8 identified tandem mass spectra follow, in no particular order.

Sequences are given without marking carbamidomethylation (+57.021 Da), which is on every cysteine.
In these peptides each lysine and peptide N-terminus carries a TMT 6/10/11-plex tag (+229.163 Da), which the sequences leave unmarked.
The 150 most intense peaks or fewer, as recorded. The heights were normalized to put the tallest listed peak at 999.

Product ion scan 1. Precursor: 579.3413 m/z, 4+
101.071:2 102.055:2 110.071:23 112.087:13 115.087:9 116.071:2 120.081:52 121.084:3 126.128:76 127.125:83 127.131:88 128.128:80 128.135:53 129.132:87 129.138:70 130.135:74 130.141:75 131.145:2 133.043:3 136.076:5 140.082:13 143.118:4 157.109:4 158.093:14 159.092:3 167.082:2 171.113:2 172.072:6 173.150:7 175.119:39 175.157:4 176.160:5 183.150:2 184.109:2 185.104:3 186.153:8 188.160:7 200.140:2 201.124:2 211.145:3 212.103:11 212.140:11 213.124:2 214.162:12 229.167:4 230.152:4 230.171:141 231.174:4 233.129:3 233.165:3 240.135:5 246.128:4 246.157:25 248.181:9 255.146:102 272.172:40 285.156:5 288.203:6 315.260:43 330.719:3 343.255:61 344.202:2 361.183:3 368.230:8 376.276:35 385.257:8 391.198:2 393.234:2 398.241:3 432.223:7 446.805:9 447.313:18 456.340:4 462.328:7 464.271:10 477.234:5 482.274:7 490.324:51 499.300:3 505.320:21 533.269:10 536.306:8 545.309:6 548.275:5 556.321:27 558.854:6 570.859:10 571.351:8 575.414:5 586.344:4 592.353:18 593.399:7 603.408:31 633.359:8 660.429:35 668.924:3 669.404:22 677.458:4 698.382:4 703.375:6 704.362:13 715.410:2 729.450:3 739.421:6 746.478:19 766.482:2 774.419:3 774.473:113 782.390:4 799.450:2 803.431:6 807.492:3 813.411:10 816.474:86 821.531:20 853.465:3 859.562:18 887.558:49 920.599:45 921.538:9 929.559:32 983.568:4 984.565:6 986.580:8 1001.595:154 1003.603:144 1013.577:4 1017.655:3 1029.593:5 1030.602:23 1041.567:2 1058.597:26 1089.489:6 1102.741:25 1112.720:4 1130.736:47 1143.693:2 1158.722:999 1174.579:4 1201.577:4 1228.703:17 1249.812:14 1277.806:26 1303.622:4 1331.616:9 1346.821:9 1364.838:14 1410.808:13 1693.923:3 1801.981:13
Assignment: YAKVPLFSPNFSEK - probable
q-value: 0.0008; Observed mass: 2313.336 Da; Order taken from the database: none
Fragment ions: 376.276 y1, 505.320 y2, 592.353 y3, 739.421 y4, 853.465 y5, 393.234 b1, 464.271 b2, 821.531 b3, 920.599 b4, 1017.655 b5, 1130.736 b6, 1277.806 b7, 1364.838 b8, 1112.720 b6-H2O, 1346.821 b8-H2O, 1102.741 a6, 1249.812 a7, 102.055 immonium E, 120.081 immonium F, 136.076 immonium Y, 230.171 intact tag, 126.128 reporter, 127.125 reporter, 127.131 reporter, 128.128 reporter, 128.135 reporter, 129.132 reporter, 129.138 reporter, 130.135 reporter, 130.141 reporter, 131.145 reporter, 121.084 immonium F M+1, 231.174 intact tag M+1

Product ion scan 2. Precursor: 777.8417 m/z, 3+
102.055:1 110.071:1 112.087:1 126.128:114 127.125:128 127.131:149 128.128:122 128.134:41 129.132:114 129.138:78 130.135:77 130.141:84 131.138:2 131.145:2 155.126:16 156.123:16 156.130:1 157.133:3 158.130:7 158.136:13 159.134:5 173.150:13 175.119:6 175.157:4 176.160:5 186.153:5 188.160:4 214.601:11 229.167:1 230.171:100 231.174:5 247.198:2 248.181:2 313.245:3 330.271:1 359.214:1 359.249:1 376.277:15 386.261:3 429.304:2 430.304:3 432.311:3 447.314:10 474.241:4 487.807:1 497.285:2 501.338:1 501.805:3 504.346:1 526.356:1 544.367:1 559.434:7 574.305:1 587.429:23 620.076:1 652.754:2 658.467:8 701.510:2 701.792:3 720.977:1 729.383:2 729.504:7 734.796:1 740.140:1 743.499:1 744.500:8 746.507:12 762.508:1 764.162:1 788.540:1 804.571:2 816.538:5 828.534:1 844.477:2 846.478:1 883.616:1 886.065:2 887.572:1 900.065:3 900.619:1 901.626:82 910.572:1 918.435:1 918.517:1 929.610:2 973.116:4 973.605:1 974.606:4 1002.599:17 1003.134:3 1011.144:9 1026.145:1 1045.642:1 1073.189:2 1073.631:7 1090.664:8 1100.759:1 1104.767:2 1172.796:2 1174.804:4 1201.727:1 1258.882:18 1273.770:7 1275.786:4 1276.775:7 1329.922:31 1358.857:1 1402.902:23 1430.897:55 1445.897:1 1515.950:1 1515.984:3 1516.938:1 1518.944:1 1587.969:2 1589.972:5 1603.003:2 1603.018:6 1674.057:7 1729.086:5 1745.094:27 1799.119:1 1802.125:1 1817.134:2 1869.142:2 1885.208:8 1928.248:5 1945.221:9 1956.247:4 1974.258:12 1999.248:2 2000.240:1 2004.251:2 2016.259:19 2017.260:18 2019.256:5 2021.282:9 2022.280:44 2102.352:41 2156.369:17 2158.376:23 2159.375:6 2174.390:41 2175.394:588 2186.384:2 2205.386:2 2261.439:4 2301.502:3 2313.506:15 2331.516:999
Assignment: KAASGEAKPKAK - probable
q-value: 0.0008; Observed mass: 2330.503 Da; Order taken from the database: G5-E6
Fragment ions: 376.277 y1, 447.314 y2, 804.571 y3, 901.626 y4, 1258.882 y5, 1329.922 y6, 1515.984 y8, 1603.018 y9, 1674.057 y10, 1745.094 y11, 587.429 b1, 658.467 b2, 729.504 b3, 816.538 b4, 1002.599 b6, 501.805 b6^2, 1073.631 b7, 1430.897 b8, 1885.208 b10, 1956.247 b11, 359.249 y1-NH3, 429.304 y2-H2O, 883.616 y4-H2O, 720.977 y7-H2O^2, 828.534 y10-H2O^2, 559.434 a1, 701.510 a3, 788.540 a4, 974.606 a6, 1045.642 a7, 1402.902 a8, 1928.248 a11, 2331.516 precursor, 102.055 immonium E, 230.171 intact tag, 126.128 reporter, 127.125 reporter, 127.131 reporter, 128.128 reporter, 128.134 reporter, 129.132 reporter, 129.138 reporter, 130.135 reporter, 130.141 reporter, 131.138 reporter, 131.145 reporter, 231.174 intact tag M+1

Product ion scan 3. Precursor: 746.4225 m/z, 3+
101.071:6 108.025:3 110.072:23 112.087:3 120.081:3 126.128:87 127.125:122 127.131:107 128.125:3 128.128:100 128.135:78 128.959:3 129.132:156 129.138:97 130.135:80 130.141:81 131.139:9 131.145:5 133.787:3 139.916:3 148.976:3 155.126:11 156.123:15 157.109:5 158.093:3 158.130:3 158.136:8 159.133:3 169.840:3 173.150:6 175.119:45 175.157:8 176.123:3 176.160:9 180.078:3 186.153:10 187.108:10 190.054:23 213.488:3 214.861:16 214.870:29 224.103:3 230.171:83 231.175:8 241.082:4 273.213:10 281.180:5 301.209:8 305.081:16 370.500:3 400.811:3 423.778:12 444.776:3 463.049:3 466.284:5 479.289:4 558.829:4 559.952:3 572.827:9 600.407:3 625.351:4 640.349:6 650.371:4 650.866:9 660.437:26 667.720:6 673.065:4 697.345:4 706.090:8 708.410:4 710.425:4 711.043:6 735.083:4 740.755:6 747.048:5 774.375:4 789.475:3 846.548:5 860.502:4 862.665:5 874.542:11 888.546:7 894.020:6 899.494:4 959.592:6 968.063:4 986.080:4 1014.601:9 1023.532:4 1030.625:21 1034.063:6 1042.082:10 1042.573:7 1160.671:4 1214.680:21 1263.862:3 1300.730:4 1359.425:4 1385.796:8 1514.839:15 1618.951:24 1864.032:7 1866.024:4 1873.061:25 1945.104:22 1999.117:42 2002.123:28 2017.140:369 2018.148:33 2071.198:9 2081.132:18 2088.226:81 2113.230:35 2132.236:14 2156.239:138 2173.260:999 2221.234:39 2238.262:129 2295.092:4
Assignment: ASKEGM[+15.9949]EAAVEKQR - probable
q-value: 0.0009; Observed mass: 2236.246 Da; Order taken from the database: S2-E4, M6-E7
Fragment ions: 175.119 y1, 660.437 y3, 789.475 y4, 888.546 y5, 444.776 y5^2, 959.592 y6, 1030.625 y7, 301.209 b1, 874.542 b4, 466.284 b5^2, 968.063 b12^2, 157.109 y1-H2O, 158.093 y1-NH3, 1873.061 y13-CH4SO, 1014.601 b6-CH4SO, 1214.680 b8-CH4SO, 273.213 a1, 846.548 a4, 740.755 precursor-NH3^3, 101.071 immonium Q, 112.087 immonium R-NH3, 230.171 intact tag, 126.128 reporter, 127.125 reporter, 127.131 reporter, 128.125 reporter, 128.128 reporter, 128.135 reporter, 129.132 reporter, 129.138 reporter, 130.135 reporter, 130.141 reporter, 131.139 reporter, 131.145 reporter, 176.123 y1 M+1, 231.175 intact tag M+1

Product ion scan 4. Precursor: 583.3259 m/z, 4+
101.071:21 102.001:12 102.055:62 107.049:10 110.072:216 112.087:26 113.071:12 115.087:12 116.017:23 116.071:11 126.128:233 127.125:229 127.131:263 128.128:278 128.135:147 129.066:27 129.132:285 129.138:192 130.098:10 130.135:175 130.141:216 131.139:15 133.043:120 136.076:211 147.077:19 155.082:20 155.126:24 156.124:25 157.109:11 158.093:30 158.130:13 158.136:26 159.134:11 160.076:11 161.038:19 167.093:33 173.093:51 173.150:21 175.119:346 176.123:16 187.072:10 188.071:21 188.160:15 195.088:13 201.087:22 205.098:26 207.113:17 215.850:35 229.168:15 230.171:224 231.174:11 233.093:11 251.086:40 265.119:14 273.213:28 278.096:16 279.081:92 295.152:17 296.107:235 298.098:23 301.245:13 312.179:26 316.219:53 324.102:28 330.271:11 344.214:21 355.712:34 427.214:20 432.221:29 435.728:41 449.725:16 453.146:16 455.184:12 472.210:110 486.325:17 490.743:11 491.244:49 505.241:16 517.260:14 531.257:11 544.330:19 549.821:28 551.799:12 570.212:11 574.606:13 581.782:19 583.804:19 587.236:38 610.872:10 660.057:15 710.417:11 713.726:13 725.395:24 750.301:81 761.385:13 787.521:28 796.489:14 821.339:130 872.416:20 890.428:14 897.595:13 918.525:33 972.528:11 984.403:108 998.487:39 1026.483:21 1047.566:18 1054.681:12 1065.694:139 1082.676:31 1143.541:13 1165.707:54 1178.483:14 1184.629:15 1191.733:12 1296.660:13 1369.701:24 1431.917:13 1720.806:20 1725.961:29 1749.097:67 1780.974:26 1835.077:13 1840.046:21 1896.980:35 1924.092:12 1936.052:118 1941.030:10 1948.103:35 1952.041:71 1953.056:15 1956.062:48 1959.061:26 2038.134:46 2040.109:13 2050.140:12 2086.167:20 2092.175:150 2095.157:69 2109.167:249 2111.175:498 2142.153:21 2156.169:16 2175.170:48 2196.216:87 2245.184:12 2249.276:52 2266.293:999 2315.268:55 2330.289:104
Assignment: NM[+15.9949]LKGQHEKEAADR - probable
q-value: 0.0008; Observed mass: 2329.274 Da; Order taken from the database: L3-K4, G5-Q6, K9-E10, A11-D13
Fragment ions: 175.119 y1, 432.221 y4, 918.525 y6, 1047.566 y7, 1184.629 y8, 1369.701 y10, 1840.046 y12, 344.214 b1, 491.244 b2, 2156.169 b13, 157.109 y1-H2O, 158.093 y1-NH3, 897.595 b4-CH4SO, 1082.676 b6-CH4SO, 1835.077 b10-CH4SO, 2092.175 b13-CH4SO, 316.219 a1, 2330.289 precursor, 101.071 immonium Q, 102.055 immonium E, 110.072 immonium H, 112.087 immonium R-NH3, 230.171 intact tag, 126.128 reporter, 127.125 reporter, 127.131 reporter, 128.128 reporter, 128.135 reporter, 129.132 reporter, 129.138 reporter, 130.135 reporter, 130.141 reporter, 131.139 reporter, 176.123 y1 M+1, 231.174 intact tag M+1

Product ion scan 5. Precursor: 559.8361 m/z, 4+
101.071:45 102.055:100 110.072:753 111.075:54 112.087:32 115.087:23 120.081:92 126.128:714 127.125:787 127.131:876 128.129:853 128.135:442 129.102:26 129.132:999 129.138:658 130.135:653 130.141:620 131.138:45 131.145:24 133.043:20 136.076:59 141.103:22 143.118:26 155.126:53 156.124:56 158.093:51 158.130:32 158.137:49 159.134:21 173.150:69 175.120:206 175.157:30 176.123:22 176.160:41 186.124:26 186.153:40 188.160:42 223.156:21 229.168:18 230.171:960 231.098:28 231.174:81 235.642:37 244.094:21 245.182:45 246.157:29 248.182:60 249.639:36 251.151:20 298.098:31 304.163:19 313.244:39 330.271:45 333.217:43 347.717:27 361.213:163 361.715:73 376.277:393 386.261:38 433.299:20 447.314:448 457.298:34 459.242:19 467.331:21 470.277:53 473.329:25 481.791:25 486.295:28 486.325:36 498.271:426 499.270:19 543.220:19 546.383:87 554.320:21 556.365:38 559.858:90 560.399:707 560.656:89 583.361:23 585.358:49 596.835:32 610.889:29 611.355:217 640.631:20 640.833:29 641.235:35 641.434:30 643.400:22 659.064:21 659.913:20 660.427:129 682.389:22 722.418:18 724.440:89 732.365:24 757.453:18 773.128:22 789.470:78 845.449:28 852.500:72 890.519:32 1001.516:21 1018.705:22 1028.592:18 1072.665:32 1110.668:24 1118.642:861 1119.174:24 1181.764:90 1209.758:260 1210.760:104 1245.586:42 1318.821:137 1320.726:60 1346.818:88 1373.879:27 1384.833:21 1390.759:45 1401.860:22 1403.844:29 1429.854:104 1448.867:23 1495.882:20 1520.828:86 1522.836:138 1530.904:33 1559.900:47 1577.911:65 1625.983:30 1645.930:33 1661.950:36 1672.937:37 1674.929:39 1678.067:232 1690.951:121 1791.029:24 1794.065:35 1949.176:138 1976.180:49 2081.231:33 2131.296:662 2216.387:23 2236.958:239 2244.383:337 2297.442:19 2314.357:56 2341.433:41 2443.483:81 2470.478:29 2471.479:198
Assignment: MHILQKHTENVAK - secure
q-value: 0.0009; Observed mass: 2235.315 Da; Order taken from the database: none
Fragment ions: 376.277 y1, 447.314 y2, 546.383 y3, 660.427 y4, 789.470 y5, 890.519 y6, 1384.833 y8, 1625.983 y10, 361.213 b1, 498.271 b2, 249.639 b2^2, 611.355 b3, 724.440 b4, 852.500 b5, 1209.758 b6, 1346.818 b7, 1690.951 b10, 643.400 y4-NH3, 1429.854 b8-H2O, 1672.937 b10-H2O, 333.217 a1, 470.277 a2, 583.361 a3, 1181.764 a6, 1318.821 a7, 101.071 immonium Q, 102.055 immonium E, 110.072 immonium H, 230.171 intact tag, 126.128 reporter, 127.125 reporter, 127.131 reporter, 128.129 reporter, 128.135 reporter, 129.132 reporter, 129.138 reporter, 130.135 reporter, 130.141 reporter, 131.138 reporter, 131.145 reporter, 111.075 immonium H M+1, 231.174 intact tag M+1, 499.270 b2 M+1, 1210.760 b6 M+1

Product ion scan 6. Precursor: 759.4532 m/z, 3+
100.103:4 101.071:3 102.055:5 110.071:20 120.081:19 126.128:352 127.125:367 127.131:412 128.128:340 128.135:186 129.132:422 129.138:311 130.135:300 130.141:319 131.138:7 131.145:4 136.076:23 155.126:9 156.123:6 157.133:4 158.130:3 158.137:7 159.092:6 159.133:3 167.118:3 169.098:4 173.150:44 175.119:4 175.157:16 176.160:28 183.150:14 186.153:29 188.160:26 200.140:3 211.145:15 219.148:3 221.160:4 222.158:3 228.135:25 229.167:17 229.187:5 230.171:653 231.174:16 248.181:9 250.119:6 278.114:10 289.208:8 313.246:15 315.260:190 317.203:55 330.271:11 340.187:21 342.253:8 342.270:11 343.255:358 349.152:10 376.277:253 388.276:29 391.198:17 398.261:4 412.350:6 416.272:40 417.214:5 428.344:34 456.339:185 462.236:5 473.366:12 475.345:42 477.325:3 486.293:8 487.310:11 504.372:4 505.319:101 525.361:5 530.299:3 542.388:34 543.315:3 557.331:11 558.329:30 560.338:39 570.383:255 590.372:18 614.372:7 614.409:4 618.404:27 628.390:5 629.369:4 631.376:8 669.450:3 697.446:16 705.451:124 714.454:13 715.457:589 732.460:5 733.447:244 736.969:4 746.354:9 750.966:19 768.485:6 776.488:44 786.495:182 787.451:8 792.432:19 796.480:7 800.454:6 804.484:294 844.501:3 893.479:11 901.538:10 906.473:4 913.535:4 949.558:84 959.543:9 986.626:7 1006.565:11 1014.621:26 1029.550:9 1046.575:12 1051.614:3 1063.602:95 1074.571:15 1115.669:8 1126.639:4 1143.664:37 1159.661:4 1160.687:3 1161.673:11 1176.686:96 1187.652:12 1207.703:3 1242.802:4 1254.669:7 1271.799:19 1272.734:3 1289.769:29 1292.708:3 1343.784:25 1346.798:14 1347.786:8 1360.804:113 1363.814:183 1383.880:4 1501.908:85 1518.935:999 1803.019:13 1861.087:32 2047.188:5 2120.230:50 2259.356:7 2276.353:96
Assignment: SVPTWLKLTSDDVK - probable
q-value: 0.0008; Observed mass: 2275.338 Da; Order taken from the database: P3-T4, S10-D11
Fragment ions: 376.277 y1, 475.345 y2, 590.372 y3, 792.432 y5, 893.479 y6, 1006.565 y7, 1363.814 y8, 1861.087 y12, 317.203 b1, 416.272 b2, 614.372 b4, 800.454 b5, 913.535 b6, 1383.880 b8, 1346.798 y8-NH3, 398.261 b2-H2O, 289.208 a1, 388.276 a2, 2276.353 precursor, 159.092 immonium W, 230.171 intact tag, 126.128 reporter, 127.125 reporter, 127.131 reporter, 128.128 reporter, 128.135 reporter, 129.132 reporter, 129.138 reporter, 130.135 reporter, 130.141 reporter, 131.138 reporter, 131.145 reporter, 231.174 intact tag M+1

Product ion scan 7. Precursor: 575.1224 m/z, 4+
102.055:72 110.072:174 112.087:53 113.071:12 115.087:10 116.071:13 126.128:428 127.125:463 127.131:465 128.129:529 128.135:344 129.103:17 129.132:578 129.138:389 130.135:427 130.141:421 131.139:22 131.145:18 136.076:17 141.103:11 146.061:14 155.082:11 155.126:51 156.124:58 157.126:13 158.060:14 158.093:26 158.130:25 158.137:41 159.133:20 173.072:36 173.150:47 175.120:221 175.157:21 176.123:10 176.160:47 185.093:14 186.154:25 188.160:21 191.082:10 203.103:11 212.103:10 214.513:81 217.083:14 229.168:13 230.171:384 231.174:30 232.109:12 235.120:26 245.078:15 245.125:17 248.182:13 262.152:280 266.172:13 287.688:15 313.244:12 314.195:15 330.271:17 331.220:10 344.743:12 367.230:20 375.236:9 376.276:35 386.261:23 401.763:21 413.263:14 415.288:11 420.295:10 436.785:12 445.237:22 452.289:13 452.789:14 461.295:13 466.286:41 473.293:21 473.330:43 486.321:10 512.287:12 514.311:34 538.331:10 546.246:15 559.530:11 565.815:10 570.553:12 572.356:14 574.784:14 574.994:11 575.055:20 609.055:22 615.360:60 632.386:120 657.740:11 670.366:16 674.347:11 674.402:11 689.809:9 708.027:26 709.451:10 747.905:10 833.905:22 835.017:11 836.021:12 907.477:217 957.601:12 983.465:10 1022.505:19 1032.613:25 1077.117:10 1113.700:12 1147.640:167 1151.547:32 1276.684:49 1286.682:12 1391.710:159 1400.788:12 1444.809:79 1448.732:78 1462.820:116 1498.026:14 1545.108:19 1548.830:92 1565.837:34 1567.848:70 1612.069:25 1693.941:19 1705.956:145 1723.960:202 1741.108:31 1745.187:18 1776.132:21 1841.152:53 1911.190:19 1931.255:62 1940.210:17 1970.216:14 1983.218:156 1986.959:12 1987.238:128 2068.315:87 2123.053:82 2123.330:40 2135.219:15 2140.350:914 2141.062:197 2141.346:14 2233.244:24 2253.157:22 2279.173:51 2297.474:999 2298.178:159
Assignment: HGEAEKKKPK - probable
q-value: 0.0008; Observed mass: 2296.460 Da; Order taken from the database: G2-E3, A4-E5
Fragment ions: 376.276 y1, 473.330 y2, 1545.108 y5, 1745.187 y7, 1931.255 y9, 367.230 b1, 609.055 b8^3, 2297.474 precursor, 102.055 immonium E, 110.072 immonium H, 230.171 intact tag, 126.128 reporter, 127.125 reporter, 127.131 reporter, 128.129 reporter, 128.135 reporter, 129.132 reporter, 129.138 reporter, 130.135 reporter, 130.141 reporter, 131.139 reporter, 131.145 reporter, 231.174 intact tag M+1

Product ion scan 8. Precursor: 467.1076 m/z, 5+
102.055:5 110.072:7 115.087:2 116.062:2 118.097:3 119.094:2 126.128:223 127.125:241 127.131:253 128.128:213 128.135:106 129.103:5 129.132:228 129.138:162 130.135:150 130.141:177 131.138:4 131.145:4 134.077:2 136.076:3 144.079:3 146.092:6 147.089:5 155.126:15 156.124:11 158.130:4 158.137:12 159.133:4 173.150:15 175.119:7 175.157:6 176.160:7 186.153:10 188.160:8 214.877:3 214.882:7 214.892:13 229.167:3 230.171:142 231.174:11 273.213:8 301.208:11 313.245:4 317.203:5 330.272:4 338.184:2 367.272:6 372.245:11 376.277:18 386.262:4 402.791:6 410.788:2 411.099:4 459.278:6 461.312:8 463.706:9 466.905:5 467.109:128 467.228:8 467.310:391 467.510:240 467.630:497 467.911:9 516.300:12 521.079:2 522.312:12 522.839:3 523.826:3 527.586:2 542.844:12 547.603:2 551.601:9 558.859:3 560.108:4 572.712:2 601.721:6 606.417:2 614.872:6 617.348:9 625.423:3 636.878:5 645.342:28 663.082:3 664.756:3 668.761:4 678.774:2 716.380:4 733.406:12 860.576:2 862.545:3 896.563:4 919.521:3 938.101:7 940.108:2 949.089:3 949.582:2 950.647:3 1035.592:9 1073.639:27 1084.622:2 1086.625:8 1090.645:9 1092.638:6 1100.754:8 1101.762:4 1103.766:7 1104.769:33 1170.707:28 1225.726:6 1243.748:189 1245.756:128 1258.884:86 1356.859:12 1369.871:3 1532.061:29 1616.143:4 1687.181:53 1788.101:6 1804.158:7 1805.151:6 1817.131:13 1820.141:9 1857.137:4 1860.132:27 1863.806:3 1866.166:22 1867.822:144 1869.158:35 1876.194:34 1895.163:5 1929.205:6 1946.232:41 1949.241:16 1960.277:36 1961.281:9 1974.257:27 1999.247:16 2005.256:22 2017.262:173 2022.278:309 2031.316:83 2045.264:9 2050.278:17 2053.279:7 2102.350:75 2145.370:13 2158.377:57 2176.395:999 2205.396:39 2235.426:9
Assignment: AASGEAKPKAKK - probable
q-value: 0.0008; Observed mass: 2330.502 Da; Order taken from the database: P8-K9
Fragment ions: 376.277 y1, 367.272 y2^2, 402.791 y3^2, 1258.884 y5, 1616.143 y6, 1687.181 y7, 1960.277 y10, 2031.316 y11, 301.208 b1, 372.245 b2, 459.278 b3, 516.300 b4, 645.342 b5, 716.380 b6, 1073.639 b7, 273.213 a1, 617.348 a5, 463.706 precursor-NH3^5, 467.109 precursor^5, 102.055 immonium E, 230.171 intact tag, 126.128 reporter, 127.125 reporter, 127.131 reporter, 128.128 reporter, 128.135 reporter, 129.132 reporter, 129.138 reporter, 130.135 reporter, 130.141 reporter, 131.138 reporter, 131.145 reporter, 231.174 intact tag M+1, 1961.281 y10 M+1

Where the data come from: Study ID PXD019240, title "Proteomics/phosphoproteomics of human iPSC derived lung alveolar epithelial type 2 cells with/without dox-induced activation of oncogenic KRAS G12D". Species of origin: Homo sapiens. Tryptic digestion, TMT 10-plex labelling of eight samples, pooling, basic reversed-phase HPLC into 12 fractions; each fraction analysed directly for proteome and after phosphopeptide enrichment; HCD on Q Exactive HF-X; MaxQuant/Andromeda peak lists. Cleaved with trypsin. Analysis was carried out on Q Exactive HF-X. Charge deconvolution was applied to those fragments whose charge was readable.